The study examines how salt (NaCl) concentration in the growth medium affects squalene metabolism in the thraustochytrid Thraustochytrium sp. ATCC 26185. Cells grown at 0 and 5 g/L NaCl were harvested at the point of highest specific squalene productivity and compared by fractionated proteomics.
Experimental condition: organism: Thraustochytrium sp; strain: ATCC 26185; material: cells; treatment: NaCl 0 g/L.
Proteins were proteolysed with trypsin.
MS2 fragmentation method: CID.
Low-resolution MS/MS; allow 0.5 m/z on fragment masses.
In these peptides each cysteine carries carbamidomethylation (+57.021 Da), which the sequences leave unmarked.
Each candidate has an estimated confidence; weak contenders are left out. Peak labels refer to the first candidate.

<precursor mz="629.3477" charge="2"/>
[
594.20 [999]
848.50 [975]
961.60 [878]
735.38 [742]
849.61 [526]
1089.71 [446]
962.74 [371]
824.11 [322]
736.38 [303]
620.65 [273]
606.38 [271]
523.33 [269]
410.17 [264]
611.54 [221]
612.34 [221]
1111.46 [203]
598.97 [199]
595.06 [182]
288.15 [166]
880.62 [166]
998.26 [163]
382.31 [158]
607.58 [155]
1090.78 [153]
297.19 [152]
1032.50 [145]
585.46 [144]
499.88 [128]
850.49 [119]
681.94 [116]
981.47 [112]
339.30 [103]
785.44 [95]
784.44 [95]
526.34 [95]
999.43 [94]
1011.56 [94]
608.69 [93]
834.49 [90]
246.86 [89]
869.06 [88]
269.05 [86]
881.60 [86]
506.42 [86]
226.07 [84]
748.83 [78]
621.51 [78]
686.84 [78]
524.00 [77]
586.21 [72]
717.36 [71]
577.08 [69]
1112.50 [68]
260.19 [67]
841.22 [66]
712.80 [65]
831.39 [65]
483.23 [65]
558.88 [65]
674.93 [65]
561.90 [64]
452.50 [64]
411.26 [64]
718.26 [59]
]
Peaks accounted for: 260.19 = y2 +IK, 606.38 = y5 +NTM, 735.38 = y6 +E, 848.50 = y7 +L, 961.60 = y8 +L, 1032.50 = y9 +A, 1089.71 = y10 +G, 594.20 = y11²⁺ +P, 226.07 = b3 +APG, 297.19 = b4 +A, 410.17 = b5 +L, 523.33 = b6 +L, 1111.46 = b11, 717.36 = y6-H2O, 831.39 = y7-NH3, 981.47 = b10-NH3, 382.31 = a5, 620.65 = parent-H2O²⁺, 411.26 = b5+i, 736.38 = y6+i, 849.61 = y7+i, 962.74 = y8+i, 1090.78 = y10+i, 1112.50 = b11+i
Candidates, best first:
  APGALLENTMIK [firm]
Modifications: none; Formula: C55H96N14O17S; Mass error: +0.8 ppm; Matched intensity: 63%; Bonds covered: 9 of 11; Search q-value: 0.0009; Order not shown by the fragments: N8-M10